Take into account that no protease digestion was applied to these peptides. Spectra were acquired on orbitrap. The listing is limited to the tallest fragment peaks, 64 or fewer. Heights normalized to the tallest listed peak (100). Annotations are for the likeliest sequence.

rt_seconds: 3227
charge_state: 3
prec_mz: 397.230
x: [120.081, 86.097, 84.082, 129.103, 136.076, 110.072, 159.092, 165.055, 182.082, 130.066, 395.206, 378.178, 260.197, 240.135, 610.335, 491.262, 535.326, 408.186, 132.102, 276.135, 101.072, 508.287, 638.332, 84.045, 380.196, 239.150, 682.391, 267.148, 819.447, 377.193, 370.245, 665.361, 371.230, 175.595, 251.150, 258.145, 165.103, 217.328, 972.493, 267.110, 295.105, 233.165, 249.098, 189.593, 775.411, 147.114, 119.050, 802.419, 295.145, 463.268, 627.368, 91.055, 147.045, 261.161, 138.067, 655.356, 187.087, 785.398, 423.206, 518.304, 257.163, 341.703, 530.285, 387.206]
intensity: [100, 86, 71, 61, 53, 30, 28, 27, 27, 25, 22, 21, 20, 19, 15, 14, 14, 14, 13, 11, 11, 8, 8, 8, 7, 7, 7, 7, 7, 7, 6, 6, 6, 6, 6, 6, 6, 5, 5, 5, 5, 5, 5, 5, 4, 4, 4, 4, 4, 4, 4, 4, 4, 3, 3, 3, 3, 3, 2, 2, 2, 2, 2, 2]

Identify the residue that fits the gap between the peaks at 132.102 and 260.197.
With a residue mass of 128.095, lysine (K) matches the gap of 128.095.

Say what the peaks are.
132.102 is y1 +I; 260.197 is y2 +K; 535.326 is y4 +FQ; 682.391 is y5 +F; 341.703 is y5(2+); 258.145 is b2 +KE; 395.206 is b3 +H; 508.287 is b4 +L; 655.356 is b5 +F; 802.419 is b6 +F; 370.245 is y3-H2O; 371.230 is y3-NH3; 518.304 is y4-NH3; 665.361 is y5-NH3; 240.135 is b2-H2O; 377.193 is b3-H2O; 378.178 is b3-NH3; 189.593 is b3-NH3(2+); 491.262 is b4-NH3; 638.332 is b5-NH3; 785.398 is b6-NH3; 233.165 is LF-CO internal; 249.098 is EH-H2O internal; 251.150 is HL internal; 257.163 is QK internal; 261.161 is LF internal; 267.110 is EH internal; 267.148 is FF-CO internal; 276.135 is FQ internal; 295.145 is FF internal; 380.196 is EHL internal; 423.206 is FFQ internal; 84.045 is imm. E-H2O; 84.082 is imm. K-NH3; 86.097 is imm. L/I; 101.072 is imm. Q; 110.072 is imm. H; 120.081 is imm. F

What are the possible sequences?
KEHLFFQKI
How sure: firm

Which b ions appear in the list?
b2, b3, b4, b5 and b6.

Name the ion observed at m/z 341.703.
The ion at m/z 341.703 is y5(2+), corresponding to the last 5 residues (FFQKI), charge 2+.

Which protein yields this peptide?
Ribosomal protein S6 kinase alpha-5 (RPS6KA5, O75582), residues 313 to 321.

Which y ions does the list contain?
y1, y2, y4 and y5.